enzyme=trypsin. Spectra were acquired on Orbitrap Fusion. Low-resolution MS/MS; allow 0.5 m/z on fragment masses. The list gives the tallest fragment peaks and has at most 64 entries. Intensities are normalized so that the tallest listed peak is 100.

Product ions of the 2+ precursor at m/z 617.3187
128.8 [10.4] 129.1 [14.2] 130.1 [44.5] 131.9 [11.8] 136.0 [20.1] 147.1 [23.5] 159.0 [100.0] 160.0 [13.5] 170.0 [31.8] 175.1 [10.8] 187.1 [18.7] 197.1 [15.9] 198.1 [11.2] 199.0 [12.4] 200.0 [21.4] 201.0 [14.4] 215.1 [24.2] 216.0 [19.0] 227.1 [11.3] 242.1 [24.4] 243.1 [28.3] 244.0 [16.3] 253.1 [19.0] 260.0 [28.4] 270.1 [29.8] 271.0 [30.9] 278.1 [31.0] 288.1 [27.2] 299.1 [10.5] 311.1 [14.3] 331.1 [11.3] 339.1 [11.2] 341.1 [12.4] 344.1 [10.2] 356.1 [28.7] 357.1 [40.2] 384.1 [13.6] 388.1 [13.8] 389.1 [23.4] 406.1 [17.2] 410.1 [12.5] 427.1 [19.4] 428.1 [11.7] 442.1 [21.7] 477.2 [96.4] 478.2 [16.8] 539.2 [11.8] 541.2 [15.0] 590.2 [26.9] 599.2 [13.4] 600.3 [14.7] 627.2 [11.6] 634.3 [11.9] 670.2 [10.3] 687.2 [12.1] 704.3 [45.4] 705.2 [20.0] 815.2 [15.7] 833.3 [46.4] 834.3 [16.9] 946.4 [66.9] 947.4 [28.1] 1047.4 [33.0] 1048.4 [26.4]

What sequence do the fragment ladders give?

Charge 2+ and m/z 617.3187 put the neutral mass of the precursor at 1232.623 Da.

y ions: C-terminus first, starting mass water plus a proton (19.018):
y1 147.1: +128.1 = K/Q
y2 278.1: +131.0 = M
y3 406.1: +128.0 = K/Q
y4 477.2: +71.1 = A
y5 590.2: +113.0 = L/I
y6 704.3: +114.1 = N
y7 833.3: +129.0 = E
y8 946.4: +113.1 = L/I
y9 1047.4: +101.0 = T
From: last y ion; to: whole peptide (MH+); difference: 186.2 = W

WTLENIAQMK matches; calculated mass 1232.622 Da. Caveat: nothing in these steps tells L from I or K from Q.

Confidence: secure
Assignments:
147.1: y1 +K
278.1: y2 +M
406.1: y3 +Q
477.2: y4 +A
590.2: y5 +I
704.3: y6 +N
833.3: y7 +E
946.4: y8 +L
1047.4: y9 +T
288.1: b2 +WT
388.1: y3-H2O
389.1: y3-NH3
687.2: y6-NH3
270.1: b2-H2O
627.2: b5-NH3
260.0: a2 or y2-H2O
478.2: y4 isotope
705.2: y6 isotope
834.3: y7 isotope
947.4: y8 isotope
1048.4: y9 isotope